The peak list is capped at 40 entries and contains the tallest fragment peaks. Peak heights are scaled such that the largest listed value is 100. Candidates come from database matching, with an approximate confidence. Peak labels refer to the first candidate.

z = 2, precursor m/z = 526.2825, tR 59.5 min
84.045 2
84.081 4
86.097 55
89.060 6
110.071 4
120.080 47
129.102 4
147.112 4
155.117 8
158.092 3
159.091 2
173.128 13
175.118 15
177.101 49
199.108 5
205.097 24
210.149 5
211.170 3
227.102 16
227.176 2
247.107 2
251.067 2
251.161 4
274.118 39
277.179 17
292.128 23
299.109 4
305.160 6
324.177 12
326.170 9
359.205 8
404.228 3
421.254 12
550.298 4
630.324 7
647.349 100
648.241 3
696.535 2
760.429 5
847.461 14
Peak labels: 647.349 [y5+], 86.097 [L/I immonium], 177.101 [a2+], 120.080 [F immonium], 274.118 [b3-H2O+], 205.097 [b2+], 292.128 [b3+], 227.102 [internal PE], 175.118 [y1+], 847.461 [y7+], 324.177 [y5++], 421.254 [y3+], 326.170 [internal PEV], 630.324 [y5-NH3+], 305.160 [y2-NH3+], 199.108 [internal PE-CO], 760.429 [y6+], 550.298 [y4+], 404.228 [y3-NH3+], 158.092 [y1-NH3+], 84.045 [E-H2O immonium]
Peptide: GFSIPEVFR (0.99)
Monoisotopic mass: 1050.5498 Da | Explained intensity: 82% | Order taken from the database: G1-F2, V7-F8

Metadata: Sample: Canis lupus familiaris. The sample: strain: MDCK; material: cells; genotype: FLAG-tagged ASK1 stable expression with tetracycline-inducible Scrib shRNA; extract: biotin switch, anti-FLAG immunoprecipitation of ASK1, trypsin digest. The proteins had been digested by trypsin. These spectra were measured on Q Exactive.